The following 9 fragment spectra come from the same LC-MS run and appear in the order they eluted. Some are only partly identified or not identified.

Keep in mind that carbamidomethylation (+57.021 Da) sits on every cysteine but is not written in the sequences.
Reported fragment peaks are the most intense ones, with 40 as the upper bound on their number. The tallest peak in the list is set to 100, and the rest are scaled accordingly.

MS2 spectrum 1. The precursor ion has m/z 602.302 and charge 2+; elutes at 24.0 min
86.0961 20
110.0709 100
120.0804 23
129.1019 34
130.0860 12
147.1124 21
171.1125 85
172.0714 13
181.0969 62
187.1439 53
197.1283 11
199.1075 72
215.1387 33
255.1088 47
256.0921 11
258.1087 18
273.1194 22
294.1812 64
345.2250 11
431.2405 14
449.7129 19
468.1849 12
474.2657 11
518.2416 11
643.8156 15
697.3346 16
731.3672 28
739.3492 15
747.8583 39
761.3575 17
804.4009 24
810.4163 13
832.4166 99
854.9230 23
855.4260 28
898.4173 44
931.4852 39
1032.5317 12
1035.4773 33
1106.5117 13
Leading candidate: NGTVTQEQ(+0.98)LGR, highly likely, 95%
Elemental formula: C48H82N16O20
Monoisotopic mass: 1202.5891 Da
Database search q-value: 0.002
Residues whose order the peaks leave open: N1-G2, Q6-E7, L9-R11
Peaks accounted for:
mz,ion
86.0961,immonium L/I
172.0714,b(2)
255.1088,b(3)-H2O
256.0921,b(3)-NH3
273.1194,b(3)
345.2250,y(3)
474.2657,y(4)
731.3672,y(6)
832.4166,y(7)
931.4852,y(8)
1032.5317,y(9)

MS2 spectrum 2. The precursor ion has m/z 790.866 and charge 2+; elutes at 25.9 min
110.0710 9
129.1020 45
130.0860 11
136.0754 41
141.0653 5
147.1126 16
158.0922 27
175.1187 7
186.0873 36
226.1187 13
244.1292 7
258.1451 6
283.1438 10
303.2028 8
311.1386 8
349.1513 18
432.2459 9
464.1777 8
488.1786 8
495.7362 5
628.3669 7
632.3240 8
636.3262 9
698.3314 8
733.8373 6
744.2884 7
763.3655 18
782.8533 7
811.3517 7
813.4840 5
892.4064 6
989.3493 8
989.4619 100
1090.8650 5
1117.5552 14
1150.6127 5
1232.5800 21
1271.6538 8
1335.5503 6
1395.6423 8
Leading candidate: NAYDKPEMGE(+14.02)EGVK, more likely than not, 80%; NAYDKPEMGEE(+14.02)GVK, less likely, 5%
Too few site-determining ions to place the modification firmly.
Peaks accounted for (top candidate):
mz,ion
129.1020,y(1)-H2O
130.0860,y(1)-NH3
136.0754,immonium Y
147.1126,y(1)
158.0922,a(2)
186.0873,b(2)
244.1292,int(DK)
303.2028,y(3)
349.1513,b(3)
432.2459,y(4)
464.1777,b(4)
632.3240,y(6)
698.3314,y(12)^2
763.3655,y(7)
892.4064,y(8)
989.4619,y(9)
1117.5552,y(10)
1232.5800,y(11)
1335.5503,b(12)
1395.6423,y(12)

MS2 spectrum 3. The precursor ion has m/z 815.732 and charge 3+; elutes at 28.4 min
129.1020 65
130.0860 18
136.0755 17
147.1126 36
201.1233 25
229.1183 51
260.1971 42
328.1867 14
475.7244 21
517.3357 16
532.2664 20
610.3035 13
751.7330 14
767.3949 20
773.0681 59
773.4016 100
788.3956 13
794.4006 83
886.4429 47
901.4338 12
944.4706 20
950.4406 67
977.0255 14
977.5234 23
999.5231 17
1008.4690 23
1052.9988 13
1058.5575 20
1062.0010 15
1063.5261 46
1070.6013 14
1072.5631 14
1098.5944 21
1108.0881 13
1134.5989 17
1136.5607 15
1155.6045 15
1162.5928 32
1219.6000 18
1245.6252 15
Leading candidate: RPGLM(+15.99)YTDLVM(+31.99)KDMNDKEIK, less likely, 20%; RPGLM(+15.99)YTDLVMKDM(+31.99)NDKEIK, less likely, 15%; RP(+15.99)GLMYTDLVM(+31.99)KDMNDKEIK, less likely, 5%
Too few site-determining ions to place the modification firmly.
Peaks accounted for (top candidate):
mz,ion
129.1020,y(1)-H2O
130.0860,y(1)-NH3
136.0755,immonium Y
147.1126,y(1)
260.1971,y(2)
328.1867,int(DLV)
475.7244,b(8)^2
517.3357,y(4)
532.2664,b(9)^2
794.4006,p-CH4SO^3
886.4429,b(8)-CH4SO
950.4406,b(8)
999.5231,b(9)-CH4SO
1063.5261,b(9)
1098.5944,b(10)-CH4SO
1134.5989,a(10)
1162.5928,b(10)

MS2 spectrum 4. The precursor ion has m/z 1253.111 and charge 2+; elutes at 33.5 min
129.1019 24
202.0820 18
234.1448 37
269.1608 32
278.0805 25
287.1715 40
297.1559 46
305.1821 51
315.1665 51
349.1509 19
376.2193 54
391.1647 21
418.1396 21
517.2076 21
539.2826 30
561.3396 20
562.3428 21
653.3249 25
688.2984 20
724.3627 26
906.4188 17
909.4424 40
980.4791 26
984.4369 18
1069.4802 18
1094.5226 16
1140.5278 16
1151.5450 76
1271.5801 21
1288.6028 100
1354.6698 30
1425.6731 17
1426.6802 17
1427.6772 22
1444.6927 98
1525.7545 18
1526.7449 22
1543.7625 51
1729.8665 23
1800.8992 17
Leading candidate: GGSIINM(+31.99)ASVVGVHGNAGQANYAASK, highly likely, 85%
Elemental formula: C104H169N33O37S
Monoisotopic mass: 2504.2078 Da
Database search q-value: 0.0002
Residues whose order the peaks leave open: G1-S3, I5-M7, S9-V10, G12-V13, G18-Q19, S25-K26
Peaks accounted for:
mz,ion
129.1019,y(1)-H2O
202.0820,b(3)
234.1448,y(2)
278.0805,int(NM(+31.99))
287.1715,y(3)-H2O
297.1559,b(4)-H2O
305.1821,y(3)
315.1665,b(4)
349.1509,int(ANY)
376.2193,y(4)
391.1647,int(INM(+31.99))
539.2826,y(5)
653.3249,y(6)
688.2984,b(7)-NH3
724.3627,y(7)
909.4424,y(9)
980.4791,y(10)
1094.5226,y(11)
1151.5450,y(12)
1271.5801,y(13)-NH3
1288.6028,y(13)
1354.6698,b(14)
1426.6802,y(15)-H2O
1427.6772,y(15)-NH3
1444.6927,y(15)
1525.7545,b(16)
1526.7449,y(16)-NH3
1543.7625,y(16)
1729.8665,y(18)
1800.8992,y(19)

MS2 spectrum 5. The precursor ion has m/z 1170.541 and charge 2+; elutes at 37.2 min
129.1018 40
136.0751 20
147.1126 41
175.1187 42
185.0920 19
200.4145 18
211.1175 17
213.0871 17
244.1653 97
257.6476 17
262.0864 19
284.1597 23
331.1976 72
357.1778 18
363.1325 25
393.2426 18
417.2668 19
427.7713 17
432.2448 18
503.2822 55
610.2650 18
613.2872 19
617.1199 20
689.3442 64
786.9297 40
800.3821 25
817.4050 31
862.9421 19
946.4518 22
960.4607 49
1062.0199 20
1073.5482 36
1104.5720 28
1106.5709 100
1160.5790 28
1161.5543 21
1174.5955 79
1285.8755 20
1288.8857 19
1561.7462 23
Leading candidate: LSTM(+15.99)NESNCITLE(+14.02)QGEATSPK, highly likely, 90%
Elemental formula: C94H158N26O39S2
Monoisotopic mass: 2339.0621 Da
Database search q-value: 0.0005
Residues whose order the peaks leave open: L1-S7, N8-I10, G15-E16
Peaks accounted for:
mz,ion
129.1018,y(1)-H2O
147.1126,y(1)
185.0920,int(SP)
244.1653,y(2)
262.0864,int(M(+15.99)N)
284.1597,b(3)-H2O
331.1976,y(3)
357.1778,int(ATSP)
363.1325,int(TM(+15.99)N)
432.2448,y(4)
503.2822,y(5)
689.3442,y(7)
800.3821,y(8)-NH3
817.4050,y(8)
960.4607,y(9)
1073.5482,y(10)
1174.5955,y(11)
1561.7462,y(14)

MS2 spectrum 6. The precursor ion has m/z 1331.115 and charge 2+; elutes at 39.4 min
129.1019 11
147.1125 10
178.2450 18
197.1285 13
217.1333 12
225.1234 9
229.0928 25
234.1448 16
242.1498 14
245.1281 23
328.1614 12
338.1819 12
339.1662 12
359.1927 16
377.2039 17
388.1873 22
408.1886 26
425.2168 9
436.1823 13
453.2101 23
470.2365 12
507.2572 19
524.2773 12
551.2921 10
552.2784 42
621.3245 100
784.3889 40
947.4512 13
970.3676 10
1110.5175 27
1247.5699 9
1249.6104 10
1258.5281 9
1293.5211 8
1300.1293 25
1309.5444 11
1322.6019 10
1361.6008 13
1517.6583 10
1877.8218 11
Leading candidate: QLNNVSGASSLNDNHYYYPFE(+14.02)SK, highly likely, 90%
Elemental formula: C118H169N31O40
Monoisotopic mass: 2660.2143 Da
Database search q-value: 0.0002
Residues whose order the peaks leave open: Q1-L2, V5-A8, S9-D13
Peaks accounted for:
mz,ion
129.1019,y(1)-H2O
147.1125,y(1)
217.1333,int(PF-CO)
225.1234,b(2)-NH3
229.0928,int(NN)
234.1448,y(2)
242.1498,b(2)
245.1281,int(PF)
328.1614,int(NNV)
338.1819,b(3)-H2O
339.1662,b(3)-NH3
359.1927,y(3)-H2O
377.2039,y(3)
388.1873,int(PFE(+14.02))
408.1886,int(YPF)
453.2101,b(4)-NH3
470.2365,b(4)
524.2773,y(4)
551.2921,b(5)-H2O
552.2784,b(5)-NH3
621.3245,y(5)
784.3889,b(8)
947.4512,y(7)
1110.5175,y(8)
1247.5699,y(9)
1322.6019,p-NH3^2
1361.6008,y(10)
1877.8218,b(17)

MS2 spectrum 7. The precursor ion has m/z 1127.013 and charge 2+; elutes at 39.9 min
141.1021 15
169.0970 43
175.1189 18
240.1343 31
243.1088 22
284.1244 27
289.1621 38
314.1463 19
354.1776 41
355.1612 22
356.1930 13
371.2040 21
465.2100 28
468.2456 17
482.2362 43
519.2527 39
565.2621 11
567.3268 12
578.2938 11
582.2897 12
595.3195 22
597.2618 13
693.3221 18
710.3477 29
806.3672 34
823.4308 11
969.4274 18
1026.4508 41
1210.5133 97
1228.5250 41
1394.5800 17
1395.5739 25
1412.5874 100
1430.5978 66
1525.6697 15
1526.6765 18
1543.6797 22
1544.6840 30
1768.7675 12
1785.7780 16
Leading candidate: IDPAANQIWW(+31.99)GYGTETENR, about even, 45%; IDPAANQIW(+31.99)WGYGTETENR, about even, 45%
Too few site-determining ions to place the modification firmly.
Peaks accounted for (top candidate):
mz,ion
141.1021,int(PA-CO)
169.0970,int(PA)
175.1189,y(1)
240.1343,int(PAA)
243.1088,int(NQ)
284.1244,int(DPA)
289.1621,y(2)
314.1463,int(ANQ)
354.1776,int(PAAN)
355.1612,int(DPAA)
356.1930,int(NQI)
468.2456,b(5)
482.2362,int(PAANQ)
519.2527,y(4)
565.2621,b(6)-NH3
582.2897,b(6)
595.3195,int(PAANQI)
693.3221,b(7)-NH3
710.3477,b(7)
806.3672,y(7)
823.4308,b(8)
969.4274,y(8)
1026.4508,y(9)
1412.5874,y(11)-H2O
1430.5978,y(11)
1525.6697,y(12)-H2O
1526.6765,y(12)-H2O 13C
1543.6797,y(12)
1544.6840,y(12) 13C
1768.7675,y(14)-NH3
1785.7780,y(14)

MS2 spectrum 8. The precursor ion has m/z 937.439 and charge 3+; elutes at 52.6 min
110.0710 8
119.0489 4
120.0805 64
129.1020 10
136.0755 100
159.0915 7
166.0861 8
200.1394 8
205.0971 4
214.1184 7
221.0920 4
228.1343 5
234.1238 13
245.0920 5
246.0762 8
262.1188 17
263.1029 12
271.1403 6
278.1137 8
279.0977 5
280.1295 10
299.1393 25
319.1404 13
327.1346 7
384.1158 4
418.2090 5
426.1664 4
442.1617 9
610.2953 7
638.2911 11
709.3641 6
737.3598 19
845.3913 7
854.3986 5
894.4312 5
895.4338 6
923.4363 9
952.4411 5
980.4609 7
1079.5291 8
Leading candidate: ADKDAHVWGVNLD(-18.01)GNNVNFGVYYNF, less likely, 35%
Peaks accounted for:
mz,ion
110.0710,immonium H
120.0805,immonium F
136.0755,immonium Y
159.0915,immonium W
166.0861,y(1)
200.1394,int(NL-CO)
205.0971,int(FG)
214.1184,int(VN)
228.1343,int(NL)
262.1188,y(2)-H2O
263.1029,y(2)-NH3
271.1403,int(GVN)
278.1137,int(YN)
280.1295,y(2)
299.1393,int(YY-CO)
319.1404,int(NFG)
327.1346,int(YY)
418.2090,int(VNFG)
426.1664,y(3)-NH3
610.2953,a(6)
638.2911,b(6)
709.3641,a(7)
737.3598,b(7)
894.4312,b(17)^2
923.4363,b(8)
980.4609,b(9)
1079.5291,b(10)

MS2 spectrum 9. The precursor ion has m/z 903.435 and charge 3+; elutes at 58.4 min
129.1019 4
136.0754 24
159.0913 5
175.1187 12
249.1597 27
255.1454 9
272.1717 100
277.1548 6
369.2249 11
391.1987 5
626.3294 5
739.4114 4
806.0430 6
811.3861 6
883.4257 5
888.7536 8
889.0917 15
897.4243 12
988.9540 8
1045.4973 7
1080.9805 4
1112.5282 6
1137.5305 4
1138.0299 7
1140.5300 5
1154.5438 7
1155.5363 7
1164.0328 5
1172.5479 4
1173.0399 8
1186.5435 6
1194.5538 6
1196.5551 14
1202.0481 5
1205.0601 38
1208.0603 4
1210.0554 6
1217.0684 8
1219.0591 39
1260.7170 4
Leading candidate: no peptide assigned

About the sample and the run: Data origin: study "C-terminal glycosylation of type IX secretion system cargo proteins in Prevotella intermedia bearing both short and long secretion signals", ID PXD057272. The biological material was derived from Prevotella intermedia ATCC 25611 = DSM 20706. Sample details: strain: ATCC 25611; medium: brain-heart infusion and tryptic soy broth with hemin, vitamin K and cysteine; time: 24 h growth. The protease used was trypsin. The peptides were measured on Orbitrap Fusion Lumos.